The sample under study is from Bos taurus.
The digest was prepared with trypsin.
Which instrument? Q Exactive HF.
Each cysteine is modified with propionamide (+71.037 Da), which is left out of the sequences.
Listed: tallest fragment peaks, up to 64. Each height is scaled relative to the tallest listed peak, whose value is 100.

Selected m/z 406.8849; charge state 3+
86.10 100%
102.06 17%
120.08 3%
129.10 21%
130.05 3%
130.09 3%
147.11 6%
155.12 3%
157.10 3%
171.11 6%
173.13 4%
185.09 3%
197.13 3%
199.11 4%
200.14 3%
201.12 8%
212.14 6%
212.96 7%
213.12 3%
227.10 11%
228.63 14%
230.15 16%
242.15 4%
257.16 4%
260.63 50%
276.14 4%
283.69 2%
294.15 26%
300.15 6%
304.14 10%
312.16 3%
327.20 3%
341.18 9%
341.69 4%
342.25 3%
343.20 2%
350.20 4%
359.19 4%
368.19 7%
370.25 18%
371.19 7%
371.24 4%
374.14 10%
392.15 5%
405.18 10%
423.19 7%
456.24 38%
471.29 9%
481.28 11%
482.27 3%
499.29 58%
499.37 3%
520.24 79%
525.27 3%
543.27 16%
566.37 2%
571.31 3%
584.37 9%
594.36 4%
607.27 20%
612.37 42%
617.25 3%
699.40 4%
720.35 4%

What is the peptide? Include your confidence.
KAGLELSPEM[Oxidation]K, high

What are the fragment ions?
* 147.11 = y1
* 294.15 = y2
* 423.19 = y3
* 520.24 = y4
* 260.63 = y4 2+
* 607.27 = y5
* 304.14 = y5 2+
* 720.35 = y6
* 200.14 = b2
* 257.16 = b3
* 370.25 = b4
* 499.29 = b5
* 612.37 = b6
* 699.40 = b7
* 350.20 = b7 2+
* 129.10 = y1-H2O
* 130.09 = y1-NH3
* 230.15 = y2-CH4SO
* 276.14 = y2-H2O
* 359.19 = y3-CH4SO
* 405.18 = y3-H2O
* 456.24 = y4-CH4SO
* 228.63 = y4-CH4SO 2+
* 543.27 = y5-CH4SO
* 120.08 = b3-H2O 2+
* 481.28 = b5-H2O
* 594.36 = b6-H2O
* 341.69 = b7-NH3 2+
* 342.25 = a4
* 471.29 = a5
* 584.37 = a6
* 157.10 = internal SP-CO
* 171.11 = internal GL
* 173.13 = internal LS-CO
* 185.09 = internal SP
* 199.11 = internal PE-CO
* 201.12 = internal LS
* 227.10 = internal PE
* 242.15 = internal AGL
* 300.15 = internal GLE
* 371.19 = internal AGLE
* 86.10 = L/I immonium
* 102.06 = E immonium

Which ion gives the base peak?
Peak at m/z 86.10, assigned L/I immonium: the immonium ion of leucine or isoleucine.